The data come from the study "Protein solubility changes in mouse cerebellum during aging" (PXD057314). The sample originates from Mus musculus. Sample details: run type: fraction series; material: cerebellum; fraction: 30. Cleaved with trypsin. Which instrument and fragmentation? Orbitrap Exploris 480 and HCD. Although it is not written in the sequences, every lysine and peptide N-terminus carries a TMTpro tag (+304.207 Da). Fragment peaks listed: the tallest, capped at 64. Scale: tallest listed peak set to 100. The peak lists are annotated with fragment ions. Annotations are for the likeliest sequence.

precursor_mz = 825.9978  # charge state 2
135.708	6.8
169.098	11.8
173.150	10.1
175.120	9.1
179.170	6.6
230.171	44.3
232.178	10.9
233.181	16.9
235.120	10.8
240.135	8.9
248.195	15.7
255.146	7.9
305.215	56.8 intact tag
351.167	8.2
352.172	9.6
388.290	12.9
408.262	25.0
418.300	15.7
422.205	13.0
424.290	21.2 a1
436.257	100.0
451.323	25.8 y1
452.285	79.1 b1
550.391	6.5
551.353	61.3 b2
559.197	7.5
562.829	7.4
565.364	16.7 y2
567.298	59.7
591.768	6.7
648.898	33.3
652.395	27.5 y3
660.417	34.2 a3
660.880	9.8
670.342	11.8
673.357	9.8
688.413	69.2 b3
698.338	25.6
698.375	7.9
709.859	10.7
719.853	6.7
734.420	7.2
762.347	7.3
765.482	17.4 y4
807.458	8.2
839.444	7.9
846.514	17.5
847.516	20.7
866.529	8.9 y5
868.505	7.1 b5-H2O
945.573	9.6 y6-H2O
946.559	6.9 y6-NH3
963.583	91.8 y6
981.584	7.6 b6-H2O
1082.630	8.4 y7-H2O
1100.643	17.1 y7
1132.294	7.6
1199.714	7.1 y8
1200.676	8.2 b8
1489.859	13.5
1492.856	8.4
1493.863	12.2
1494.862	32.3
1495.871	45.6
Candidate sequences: {"FVHPTLSNK": "confident"}
PTMs: only the fixed ones | Elemental formula: C64[13C]14H125N15[15N]4O19 | Calculated mass: 1649.9750 Da | Error: +3.6 ppm | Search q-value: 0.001 | Stretches of unproven order: none